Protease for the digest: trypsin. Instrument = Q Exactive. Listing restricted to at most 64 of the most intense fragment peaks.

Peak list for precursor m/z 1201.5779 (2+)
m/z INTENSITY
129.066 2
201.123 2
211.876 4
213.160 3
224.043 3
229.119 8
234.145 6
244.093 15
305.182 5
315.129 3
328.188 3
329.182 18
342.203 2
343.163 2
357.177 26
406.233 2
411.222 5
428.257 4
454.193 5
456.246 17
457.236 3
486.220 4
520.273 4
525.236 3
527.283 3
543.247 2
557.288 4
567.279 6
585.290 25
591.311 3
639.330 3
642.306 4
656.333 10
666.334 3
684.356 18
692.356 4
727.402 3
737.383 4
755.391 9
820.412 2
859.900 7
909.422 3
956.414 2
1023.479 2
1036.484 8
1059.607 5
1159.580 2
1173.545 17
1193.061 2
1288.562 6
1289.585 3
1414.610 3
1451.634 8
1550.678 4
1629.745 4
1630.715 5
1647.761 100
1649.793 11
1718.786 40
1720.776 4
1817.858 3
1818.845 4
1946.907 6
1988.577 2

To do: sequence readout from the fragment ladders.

Precursor m/z = 1201.5779, charge = 2+, neutral mass = 2401.141 Da.

Stepping through the y ions from the C-terminus, beginning from water plus a proton (19.018):
y2 234.145: +215.127 = a gap that could be K + S
y3 305.182: +71.037 = A
y4 406.233: +101.051 = T
y5 520.273: +114.040 = N
y6 591.311: +71.038 = A
y7 692.356: +101.045 = T
y8 820.412: +128.056 = Q
y10 1036.484: +216.072 = a gap that could be D + T, or E + S
y11 1173.545: +137.061 = H
y12 1288.562: +115.017 = D
y13 1451.634: +163.072 = Y
y15 1647.761: +196.127 = a gap that could be P + V
y16 1718.786: +71.025 = A
y17 1817.858: +99.072 = V
y18 1946.907: +129.049 = E
Gap from the last y ion to MH+: 455.24 = a stretch that the mass alone does not identify

b ions: N-terminus first, starting mass one proton (1.007):
b? 129.066: +128.059 = a gap that could be Q, or A + G
b? 244.093: +115.027 = D
b? 357.177: +113.084 = L/I
b? 456.246: +99.069 = V
b? 585.290: +129.044 = E
b? 684.356: +99.066 = V
b? 755.391: +71.035 = A

These steps get as far as [gap 128.059]DLVEVA[gap 196.127]YDH[gap 216.072]QTANTA[gap 215.127], leaving the gaps open. I and L are not distinguished.

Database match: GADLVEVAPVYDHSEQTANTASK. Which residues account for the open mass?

The gap of 128.059 is GA, calculated 128.059.
The gap of 196.127 is PV, calculated 196.121.
The gap of 216.072 is SE, calculated 216.075.
The gap of 215.127 is SK, calculated 215.127.
Whole peptide: calculated 2401.140 Da, measured 2401.141.

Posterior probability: 99%
Peak assignments: y15 (1647.76); y16 (1718.79); b4 (357.18); b6 (585.29); a4 (329.18); b7 (684.36); b5 (456.25); y11 (1173.55); b3 (244.09); b8 (755.39); int. DL (229.12); y13 (1451.63); y10 (1036.48); y16++ (859.90); y18 (1946.91); y12 (1288.56); y2 (234.15); b6-H2O (567.28); y15-NH3 (1630.72); y3 (305.18); y7 (692.36); y5 (520.27); a6 (557.29); b8-H2O (737.38); y15-H2O (1629.75); y6 (591.31); y17++ (909.42); a8 (727.40); y17 (1817.86); int. LV (213.16); int. DLV (328.19); b7-H2O (666.33); int. LVE (342.20); y4 (406.23); b2 (129.07); y19++ (1023.48); y8 (820.41); precursor-NH3++ (1193.06); int. DL-CO (201.12)